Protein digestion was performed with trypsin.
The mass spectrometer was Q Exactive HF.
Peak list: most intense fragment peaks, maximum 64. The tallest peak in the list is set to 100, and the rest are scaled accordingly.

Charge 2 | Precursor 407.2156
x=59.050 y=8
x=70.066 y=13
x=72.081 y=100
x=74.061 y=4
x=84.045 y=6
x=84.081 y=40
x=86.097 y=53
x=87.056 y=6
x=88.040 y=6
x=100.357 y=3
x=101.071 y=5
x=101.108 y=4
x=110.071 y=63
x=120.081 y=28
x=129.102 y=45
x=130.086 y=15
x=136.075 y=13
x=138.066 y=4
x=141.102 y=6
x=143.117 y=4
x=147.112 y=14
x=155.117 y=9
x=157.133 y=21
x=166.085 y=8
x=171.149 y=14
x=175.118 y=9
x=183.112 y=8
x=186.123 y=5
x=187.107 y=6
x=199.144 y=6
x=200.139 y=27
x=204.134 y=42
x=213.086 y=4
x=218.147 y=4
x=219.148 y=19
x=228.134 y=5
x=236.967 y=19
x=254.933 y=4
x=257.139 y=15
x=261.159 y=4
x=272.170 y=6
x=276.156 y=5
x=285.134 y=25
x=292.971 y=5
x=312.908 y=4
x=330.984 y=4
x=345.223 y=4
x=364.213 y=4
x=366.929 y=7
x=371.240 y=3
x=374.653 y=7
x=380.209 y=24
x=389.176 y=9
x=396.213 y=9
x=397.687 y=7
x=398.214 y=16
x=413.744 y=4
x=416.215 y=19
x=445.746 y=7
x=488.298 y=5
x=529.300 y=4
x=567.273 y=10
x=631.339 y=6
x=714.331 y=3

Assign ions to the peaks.
y1 (147.112) | y2 (204.134) | y4 (416.215) | y5 (529.300) | b2 (285.134) | b3 (398.214) | y1-H2O (129.102) | y1-NH3 (130.086) | y2-H2O (186.123) | y2-NH3 (187.107) | b3-H2O (380.209) | a2 (257.139) | imm P (70.066) | imm K-NH3 (84.081) | imm L/I (86.097) | imm D (88.040) | imm K (101.108) | imm H (110.071) | imm F (120.081)

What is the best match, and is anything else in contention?
HFLPDGK
Assignment confidence: very high, 98%

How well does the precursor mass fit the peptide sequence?
m/z (calc) = 407.2163; error = -1.8 ppm.

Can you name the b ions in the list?
b2 and b3.